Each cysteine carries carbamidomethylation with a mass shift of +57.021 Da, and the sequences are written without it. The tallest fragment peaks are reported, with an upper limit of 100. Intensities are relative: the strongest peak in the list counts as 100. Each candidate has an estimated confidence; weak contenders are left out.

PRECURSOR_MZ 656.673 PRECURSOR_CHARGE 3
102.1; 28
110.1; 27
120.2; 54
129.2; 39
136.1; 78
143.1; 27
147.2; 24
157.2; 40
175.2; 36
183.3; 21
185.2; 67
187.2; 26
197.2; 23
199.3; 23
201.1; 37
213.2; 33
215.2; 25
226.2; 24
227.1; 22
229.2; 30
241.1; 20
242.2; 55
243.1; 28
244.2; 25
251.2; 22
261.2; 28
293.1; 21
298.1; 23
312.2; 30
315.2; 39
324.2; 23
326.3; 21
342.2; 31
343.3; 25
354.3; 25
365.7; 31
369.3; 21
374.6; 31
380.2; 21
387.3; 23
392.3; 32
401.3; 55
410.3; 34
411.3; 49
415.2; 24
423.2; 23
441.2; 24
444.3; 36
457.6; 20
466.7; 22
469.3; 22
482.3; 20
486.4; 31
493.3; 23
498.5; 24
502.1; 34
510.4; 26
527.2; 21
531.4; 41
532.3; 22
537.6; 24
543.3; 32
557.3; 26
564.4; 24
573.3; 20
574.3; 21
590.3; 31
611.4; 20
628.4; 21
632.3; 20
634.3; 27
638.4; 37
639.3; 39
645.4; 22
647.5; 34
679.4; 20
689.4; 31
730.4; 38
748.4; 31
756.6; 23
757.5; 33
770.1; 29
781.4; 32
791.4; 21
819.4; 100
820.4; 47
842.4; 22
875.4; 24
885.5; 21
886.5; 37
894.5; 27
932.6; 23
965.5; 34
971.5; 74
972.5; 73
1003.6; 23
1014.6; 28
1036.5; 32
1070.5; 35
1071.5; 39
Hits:
1. RQTFNTAIAAIM[Oxidation]ELMNK (very likely)
PTMs: oxidation on M12; Formula: C84H142N24O26S2; Measured neutral mass: 1966.997 Da
What each peak is:
y1+: 147.2
y2+: 261.2
y3+: 392.3
y5+: 634.3
y6+: 781.4
y7+: 894.5
y8+: 965.5
y9+: 1036.5
y15++: 842.4
b2++: 143.1
b5+: 647.5
b5++: 324.2
b6+: 748.4
b7+: 819.4
b7++: 410.3
b8+: 932.6
b8++: 466.7
b9+: 1003.6
b9++: 502.1
a1+: 129.2
Imm-F: 120.2
b7+ M+1: 820.4

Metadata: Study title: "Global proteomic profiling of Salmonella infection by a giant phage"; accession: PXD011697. The sample: organism: Salmonella enterica serovar Typhimurium; material: cells; medium: M9CA medium with glucose. Peptides were produced with trypsin as the protease. The measurements were made on Orbitrap Fusion Lumos. The fragment scans are low resolution (about ±0.5 m/z).